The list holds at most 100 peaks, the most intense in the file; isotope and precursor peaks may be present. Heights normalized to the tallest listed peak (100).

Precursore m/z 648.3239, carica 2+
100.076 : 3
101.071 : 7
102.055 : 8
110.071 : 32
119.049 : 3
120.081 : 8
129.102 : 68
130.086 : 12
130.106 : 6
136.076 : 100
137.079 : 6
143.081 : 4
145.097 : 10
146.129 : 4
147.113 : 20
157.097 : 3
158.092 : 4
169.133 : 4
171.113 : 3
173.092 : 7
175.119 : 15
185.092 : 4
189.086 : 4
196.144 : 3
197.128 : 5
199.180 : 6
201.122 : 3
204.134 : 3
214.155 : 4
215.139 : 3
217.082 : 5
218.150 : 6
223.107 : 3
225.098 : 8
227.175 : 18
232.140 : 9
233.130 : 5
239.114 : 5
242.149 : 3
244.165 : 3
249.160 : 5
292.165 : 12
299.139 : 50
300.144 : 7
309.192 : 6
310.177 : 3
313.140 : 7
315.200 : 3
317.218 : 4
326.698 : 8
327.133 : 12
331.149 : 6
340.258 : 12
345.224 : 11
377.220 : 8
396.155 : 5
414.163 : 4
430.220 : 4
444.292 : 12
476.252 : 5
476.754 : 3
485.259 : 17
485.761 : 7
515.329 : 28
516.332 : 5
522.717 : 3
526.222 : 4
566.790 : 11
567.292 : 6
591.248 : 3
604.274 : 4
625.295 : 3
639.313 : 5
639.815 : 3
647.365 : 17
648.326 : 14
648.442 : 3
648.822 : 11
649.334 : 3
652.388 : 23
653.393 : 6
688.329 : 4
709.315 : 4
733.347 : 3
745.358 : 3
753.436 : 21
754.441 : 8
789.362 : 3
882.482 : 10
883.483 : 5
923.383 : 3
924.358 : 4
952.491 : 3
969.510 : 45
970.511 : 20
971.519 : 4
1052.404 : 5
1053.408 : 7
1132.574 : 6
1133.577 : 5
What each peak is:
| m/z | ion |
|---|---|
| 175.119 | y1 |
| 232.140 | y2 |
| 345.224 | y3 |
| 444.292 | y4 |
| 515.329 | y5 |
| 652.388 | y6 |
| 326.698 | y6++ |
| 753.436 | y7 |
| 377.220 | y7++ |
| 882.482 | y8 |
| 969.510 | y9 |
| 485.259 | y9++ |
| 1132.574 | y10 |
| 566.790 | y10++ |
| 327.133 | b2 |
| 414.163 | b3 |
| 158.092 | y1-NH3 |
| 952.491 | y9-NH3 |
| 476.252 | y9-H2O++ |
| 396.155 | b3-H2O |
| 299.139 | a2 |
| 639.313 | prec-H2O++ |
| 648.326 | prec++ |
| 171.113 | internal-AV |
| 189.086 | internal-SE-CO |
| 217.082 | internal-SE |
| 239.114 | internal-TH |
| 102.055 | immonium E |
| 110.071 | immonium H |
| 136.076 | immonium Y |
| 137.079 | immonium Y M+1 |
| 300.144 | a2 M+1 |
| 476.754 | y9-H2O++ M+1 |
| 485.761 | y9++ M+1 |
| 516.332 | y5 M+1 |
| 567.292 | y10++ M+1 |
| 639.815 | prec-H2O++ M+1 |
| 648.822 | prec++ M+1 |
| 653.393 | y6 M+1 |
| 754.441 | y7 M+1 |
| 883.483 | y8 M+1 |
| 970.511 | y9 M+1 |
| 971.519 | y9 M+2 |
| 1133.577 | y10 M+1 |
Match: YYSETHAVLGR
Est. probability: 0.99
Molecular formula: C58H86N16O18
Error: +2.0 ppm
Explained intensity: 61%
Bond coverage: 10 of 10
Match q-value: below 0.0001
From protein: RNA cytidine acetyltransferase (l(1)G0020, Q9W3C1)
Position in protein: 103-113
Organism: Drosophila melanogaster
Measured neutral mass: 1294.633 Da
Residues the ladder does not order: none

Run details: Source organism: Drosophila melanogaster. Proteolytic enzyme: trypsin. Note that the data were acquired on Q Exactive with HCD fragmentation.